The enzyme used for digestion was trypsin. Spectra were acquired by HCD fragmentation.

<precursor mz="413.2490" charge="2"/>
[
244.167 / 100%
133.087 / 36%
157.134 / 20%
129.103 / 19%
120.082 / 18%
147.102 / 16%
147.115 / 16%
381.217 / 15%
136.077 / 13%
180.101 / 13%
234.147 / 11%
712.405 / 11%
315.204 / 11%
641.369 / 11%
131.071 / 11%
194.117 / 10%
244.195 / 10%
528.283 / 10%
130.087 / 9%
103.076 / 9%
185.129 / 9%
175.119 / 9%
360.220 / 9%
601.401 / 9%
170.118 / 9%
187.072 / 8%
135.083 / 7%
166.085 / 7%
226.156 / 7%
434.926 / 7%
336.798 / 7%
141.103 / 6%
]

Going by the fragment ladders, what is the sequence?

Precursor m/z 413.2490, charge 2+, neutral mass 824.483 Da.

y ions, from the C-terminus, starting at water plus a proton (19.018):
y1 147.115: +128.097 = K
y2 234.147: +87.032 = S
y3 381.217: +147.070 = F
y4 528.283: +147.066 = F
y5 641.369: +113.086 = L/I
y6 712.405: +71.036 = A
Taking the last y ion from MH+ leaves 113.09 = L/I

The spectrum is assigned to LALFFSK, calculated mass 824.480 Da. Note that the steps do not separate L from I.

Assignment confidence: 0.99
Annotation:
ion	m/z
F immonium	120.082
y1-H2O+	129.103
y1-NH3+	130.087
y1+	147.115
a2+	157.134
b2+	185.129
y2+	234.147
y3+	381.217
y4+	528.283
y5+	641.369
y6+	712.405